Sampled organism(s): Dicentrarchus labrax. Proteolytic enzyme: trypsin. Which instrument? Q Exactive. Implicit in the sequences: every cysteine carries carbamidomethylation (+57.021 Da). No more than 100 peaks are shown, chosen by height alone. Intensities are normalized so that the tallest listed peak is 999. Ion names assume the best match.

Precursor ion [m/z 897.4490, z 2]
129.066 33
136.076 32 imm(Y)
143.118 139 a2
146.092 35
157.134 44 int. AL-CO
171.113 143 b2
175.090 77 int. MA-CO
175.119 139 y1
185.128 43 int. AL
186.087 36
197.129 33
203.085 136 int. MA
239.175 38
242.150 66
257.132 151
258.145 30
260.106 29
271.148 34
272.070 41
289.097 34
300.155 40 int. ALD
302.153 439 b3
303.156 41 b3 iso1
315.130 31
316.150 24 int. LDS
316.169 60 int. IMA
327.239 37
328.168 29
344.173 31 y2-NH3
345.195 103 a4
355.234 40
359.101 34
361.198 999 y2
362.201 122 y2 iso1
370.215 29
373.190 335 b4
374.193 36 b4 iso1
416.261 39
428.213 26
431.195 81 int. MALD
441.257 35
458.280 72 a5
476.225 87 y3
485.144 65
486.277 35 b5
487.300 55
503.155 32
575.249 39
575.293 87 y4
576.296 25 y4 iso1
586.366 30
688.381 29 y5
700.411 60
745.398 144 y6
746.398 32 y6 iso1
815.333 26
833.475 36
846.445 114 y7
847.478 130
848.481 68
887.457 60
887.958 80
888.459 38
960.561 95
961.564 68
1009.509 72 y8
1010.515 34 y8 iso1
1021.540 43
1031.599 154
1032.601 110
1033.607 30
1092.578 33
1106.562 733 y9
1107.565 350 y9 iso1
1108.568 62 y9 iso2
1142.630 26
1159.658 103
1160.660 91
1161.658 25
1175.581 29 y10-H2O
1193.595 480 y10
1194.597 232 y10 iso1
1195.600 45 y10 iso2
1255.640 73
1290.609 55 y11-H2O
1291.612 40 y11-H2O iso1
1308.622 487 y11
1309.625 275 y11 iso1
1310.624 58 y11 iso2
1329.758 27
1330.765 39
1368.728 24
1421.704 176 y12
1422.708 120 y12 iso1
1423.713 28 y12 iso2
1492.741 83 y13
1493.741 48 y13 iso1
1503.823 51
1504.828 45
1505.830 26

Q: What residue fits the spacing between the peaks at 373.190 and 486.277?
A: Gap of 113.087 observed, consistent with residue mass 113.084 for leucine or isoleucine (L/I).

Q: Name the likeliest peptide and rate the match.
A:
1. GIMALDSPYTGIVDWR, probability 99%